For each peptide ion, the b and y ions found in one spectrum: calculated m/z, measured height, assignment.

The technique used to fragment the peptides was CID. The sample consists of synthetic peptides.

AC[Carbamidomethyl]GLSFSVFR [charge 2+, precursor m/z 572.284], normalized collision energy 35
175.1190 2 y1
232.0750 18 b2
289.0965 18 b3
322.1874 15 y2
402.1806 23 b4
421.2558 8 y3
489.2126 10 b5
508.2878 28 y4
536.7659 22 y9²⁺
636.2810 8 b6
655.3562 36 y5
723.3130 2 b7
742.3882 96 y6
822.3815 4 b8
855.4723 13 y7
912.4938 100 y8
969.4499 4 b9

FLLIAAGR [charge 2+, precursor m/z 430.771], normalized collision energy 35
175.1190 2 y1
232.1404 6 y2
261.1598 51 b2
300.6950 6 y6²⁺
303.1775 15 y3
357.2371 2 y7²⁺
374.2146 75 y4
487.3279 64 b4
558.3650 9 b5
600.3828 100 y6
629.4021 5 b6
686.4236 1 b7
713.4669 2 y7

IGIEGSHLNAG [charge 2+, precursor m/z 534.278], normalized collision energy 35
171.1128 4 b2
256.1348 2 y5²⁺
261.1194 4 y3
284.1969 6 b3
299.6508 2 y6²⁺
328.1616 2 y7²⁺
347.6796 1 b7²⁺
374.2034 4 y4
392.6828 3 y8²⁺
404.2216 5 b8²⁺
413.2395 20 b4
449.2249 24 y9²⁺
461.2431 33 b9²⁺
470.2609 9 b5
477.7356 11 y10²⁺
496.7616 100 b10²⁺
511.2623 23 y5
557.2930 3 b6
598.2944 7 y6
655.3158 40 y7
694.3519 14 b7
784.3584 30 y8
807.4359 13 b8
897.4424 9 y9
921.4789 14 b9
954.4639 17 y10

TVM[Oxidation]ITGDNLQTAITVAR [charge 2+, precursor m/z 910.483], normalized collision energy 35
345.2245 10 y3
348.1588 11 b3
430.2534 2 y8²⁺
446.2722 65 y4
461.2428 11 b4
486.7955 2 y9²⁺
543.8170 11 y10²⁺
559.3562 24 y5
562.2905 22 b5
601.3304 11 y11²⁺
619.3120 6 b6
629.8411 2 y12²⁺
630.3933 17 y6
680.3650 7 y13²⁺
731.4410 32 y7
734.3389 9 b7
736.9070 7 y14²⁺
810.4247 95 y15²⁺
848.3818 15 b8
859.4996 35 y8
859.9589 13 y16²⁺
961.4659 20 b9
972.5837 29 y9
1086.6266 17 y10
1089.5245 13 b10
1190.5721 10 b11
1201.6536 41 y11
1258.6750 100 y12
1261.6093 7 b12
1359.7227 54 y13
1374.6934 38 b13
1472.8068 18 y14
1475.7410 6 b14
1574.8094 13 b15
1645.8466 7 b16

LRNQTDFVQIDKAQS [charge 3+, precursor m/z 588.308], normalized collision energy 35
217.1239 2 y4²⁺
234.1084 2 y2
270.1924 1 b2
331.1794 2 y6²⁺
364.6879 2 b6²⁺
395.2087 9 y7²⁺
433.2405 2 y4
438.2221 7 b7²⁺
444.7429 2 y8²⁺
487.7563 41 b8²⁺
512.2939 2 b4
518.2771 5 y9²⁺
548.2675 28 y5
551.7856 39 b9²⁺
608.3276 22 b10²⁺
613.3416 1 b5
661.3515 25 y6
665.8411 8 b11²⁺
728.3686 6 b6
729.8886 14 b12²⁺
765.4072 25 b13²⁺
789.4101 20 y7
829.4365 100 b14²⁺
875.4370 9 b7
888.4785 1 y8
974.5054 15 b8
1102.5640 3 b9

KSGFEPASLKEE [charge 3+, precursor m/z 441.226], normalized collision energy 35
148.0604 3 y1
216.1343 1 b2
259.6447 4 y4²⁺
275.1370 10 b5²⁺
277.1030 2 y2
303.1607 45 y5²⁺
323.6634 46 b6²⁺
359.1819 65 b7²⁺
387.2056 56 y7²⁺
402.6980 26 b8²⁺
405.1980 19 y3
420.2242 21 b4
451.7269 1 y8²⁺
459.2400 8 b9²⁺
518.2820 23 y4
523.2875 3 b10²⁺
549.2667 100 b5
587.8088 10 b11²⁺
597.2878 6 y11²⁺
605.3141 88 y5
646.3195 3 b6
676.3512 7 y6
717.3566 19 b7
773.4039 5 y7
804.3887 2 b8

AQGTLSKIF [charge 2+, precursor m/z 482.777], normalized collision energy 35
166.0863 47 y1
200.1030 30 b2
257.1244 5 b3
279.1703 12 y2
343.6952 3 b7²⁺
354.7182 3 y6²⁺
358.1721 9 b4
383.2289 4 y7²⁺
400.2372 24 b8²⁺
407.2653 9 y3
447.2582 10 y8²⁺
471.2562 10 b5
494.2973 17 y4
558.2882 5 b6
607.3813 20 y5
686.3832 27 b7
708.4291 9 y6
765.4505 100 y7
799.4672 97 b8

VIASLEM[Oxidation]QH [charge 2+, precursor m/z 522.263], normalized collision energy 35
213.1598 26 b2
284.1353 14 y2
337.1523 3 y5²⁺
371.2289 7 b4
380.6683 2 y6²⁺
416.1869 24 y7²⁺
431.1707 8 y3
472.7289 7 y8²⁺
484.3130 12 b5
560.2133 34 y4
613.3555 4 b6
673.2974 17 y5
760.3294 38 y6
831.3665 100 y7
888.4495 2 b8

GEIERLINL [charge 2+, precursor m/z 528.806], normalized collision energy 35
187.0713 5 b2
246.1448 43 y2
300.1554 3 b3
359.2289 10 y3
406.2372 10 b7²⁺
429.1980 3 b4
435.7740 21 y7²⁺
463.2587 39 b8²⁺
472.3130 6 y4
500.2953 4 y8²⁺
585.2991 6 b5
628.4141 5 y5
698.3832 17 b6
757.4567 10 y6
811.4672 100 b7
870.5407 7 y7
925.5101 10 b8

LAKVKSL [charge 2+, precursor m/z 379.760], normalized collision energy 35
132.1019 7 y1
185.1284 26 b2
219.1339 23 y2
270.6970 4 b5²⁺
287.6998 64 y5²⁺
313.2234 10 b3
314.2130 28 b6²⁺
323.2183 68 y6²⁺
347.2289 13 y3
412.2918 29 b4
446.2973 38 y4
540.3868 30 b5
574.3923 100 y5
627.4188 13 b6
645.4294 51 y6

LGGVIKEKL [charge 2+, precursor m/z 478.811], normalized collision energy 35
171.1128 8 b2
228.1343 13 b3
260.1969 11 y2
315.7129 2 y5²⁺
327.2027 25 b4
349.2158 2 b7²⁺
365.2471 2 y6²⁺
389.2395 9 y3
393.7578 39 y7²⁺
413.2633 59 b8²⁺
422.2686 100 y8²⁺
440.2867 16 b5
517.3344 21 y4
568.3817 1 b6
630.4185 59 y5
697.4243 18 b7
729.4869 3 y6
786.5084 15 y7
825.5193 30 b8
843.5298 22 y8

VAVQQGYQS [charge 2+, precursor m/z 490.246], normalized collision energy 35
171.1128 7 b2
234.1084 33 y2
270.1812 23 b3
397.1718 13 y3
398.2398 100 b4
454.1932 33 y4
526.2984 50 b5
582.2518 53 y5
583.3198 33 b6
710.3104 30 y6
746.3832 83 b7
874.4418 50 b8